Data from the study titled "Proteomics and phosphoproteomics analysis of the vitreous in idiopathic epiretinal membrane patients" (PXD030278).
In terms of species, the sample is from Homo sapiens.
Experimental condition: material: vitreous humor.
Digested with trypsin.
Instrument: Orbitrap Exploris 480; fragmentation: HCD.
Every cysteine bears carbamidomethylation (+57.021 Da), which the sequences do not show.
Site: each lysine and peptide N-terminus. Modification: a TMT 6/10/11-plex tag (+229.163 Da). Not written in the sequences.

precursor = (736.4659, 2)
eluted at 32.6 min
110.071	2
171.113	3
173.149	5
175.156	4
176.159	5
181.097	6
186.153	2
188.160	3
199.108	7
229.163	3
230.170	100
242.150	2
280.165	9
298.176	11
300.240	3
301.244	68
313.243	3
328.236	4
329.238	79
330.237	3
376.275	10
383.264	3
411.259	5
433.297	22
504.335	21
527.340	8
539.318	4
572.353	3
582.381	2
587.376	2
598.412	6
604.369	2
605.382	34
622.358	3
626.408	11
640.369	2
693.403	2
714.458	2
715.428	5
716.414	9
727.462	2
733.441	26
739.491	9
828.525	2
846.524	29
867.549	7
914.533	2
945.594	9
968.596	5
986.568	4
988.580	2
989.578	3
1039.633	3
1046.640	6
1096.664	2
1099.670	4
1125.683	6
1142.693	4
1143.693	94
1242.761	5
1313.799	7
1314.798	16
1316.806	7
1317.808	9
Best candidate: VPTVLQTAGK
Est. probability: 99%
Modified residues: only the fixed ones | Molecular formula: C61[13C]8H120N14[15N]2O18 | Monoisotopic mass: 1470.9176 Da | Mass error: -0.2 ppm | From protein: Retinol-binding protein 3 (RBP3, P10745) | Observed mass: 1470.917 Da | Residues the ladder does not order: none
Ion assignments:
| m/z | ion |
|---|---|
| 376.275 | y1+ |
| 433.297 | y2+ |
| 504.335 | y3+ |
| 605.382 | y4+ |
| 733.441 | y5+ |
| 846.524 | y6+ |
| 945.594 | y7+ |
| 1046.640 | y8+ |
| 1143.693 | y9+ |
| 572.353 | y9++ |
| 329.238 | b1+ |
| 527.340 | b3+ |
| 626.408 | b4+ |
| 739.491 | b5+ |
| 867.549 | b6+ |
| 968.596 | b7+ |
| 1039.633 | b8+ |
| 1096.664 | b9+ |
| 587.376 | y4-H2O+ |
| 715.428 | y5-H2O+ |
| 716.414 | y5-NH3+ |
| 1125.683 | y9-H2O+ |
| 301.244 | a1+ |
| 598.412 | a4+ |
| 727.462 | prec-H2O++ |
| 171.113 | PT-CO internal |
| 181.097 | PT-H2O internal |
| 199.108 | PT internal |
| 242.150 | LQ internal |
| 280.165 | PTV-H2O internal |
| 298.176 | PTV internal |
| 411.259 | PTVL internal |
| 539.318 | PTVLQ internal |
| 640.369 | PTVLQT internal |
| 230.170 | cleaved tag |